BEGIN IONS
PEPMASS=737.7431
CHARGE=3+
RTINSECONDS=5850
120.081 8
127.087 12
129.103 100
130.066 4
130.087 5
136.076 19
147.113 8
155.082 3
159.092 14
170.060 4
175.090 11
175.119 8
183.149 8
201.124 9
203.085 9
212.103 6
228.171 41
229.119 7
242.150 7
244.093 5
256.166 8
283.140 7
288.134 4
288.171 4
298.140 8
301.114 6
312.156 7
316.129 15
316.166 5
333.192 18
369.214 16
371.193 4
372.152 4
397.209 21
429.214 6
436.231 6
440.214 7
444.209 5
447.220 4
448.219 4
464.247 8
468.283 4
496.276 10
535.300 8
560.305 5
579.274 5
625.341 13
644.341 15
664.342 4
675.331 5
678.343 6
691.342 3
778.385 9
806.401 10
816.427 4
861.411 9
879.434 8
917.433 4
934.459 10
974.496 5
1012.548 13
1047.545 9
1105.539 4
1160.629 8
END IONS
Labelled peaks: y1 +K = 147.11, y2 +W = 333.19, y3 +D = 448.22, y5 +PV = 644.34, y7 +AT = 816.43, y9 +PV = 1012.55, b2 +[Carbamidomethyl]-VV = 256.17, b3 +D = 371.19, y1-NH3 = 130.09, y2-NH3 = 316.17, b4-H2O = 440.21, a1 = 129.10, a2 = 228.17, internal PVD = 312.16, internal PVAT = 369.21, internal DSLQ = 444.21, imm(W) = 159.09
Assignment: [Carbamidomethyl]-VVDSLQLTGTKPVATPVDWK - tentative, 40%

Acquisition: Sample source (organism): Mus musculus. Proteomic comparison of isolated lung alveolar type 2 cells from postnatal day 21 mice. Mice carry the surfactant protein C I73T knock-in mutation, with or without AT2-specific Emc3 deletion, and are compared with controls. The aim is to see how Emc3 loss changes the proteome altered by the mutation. Conditions of this sample: strain: C57BL/6J; material: isolated lung alveolar type 2 cells; genotype: wild type (WT/CreERT). Protease for the digest: trypsin. MS instrument: Q Exactive HF | fragmentation: HCD.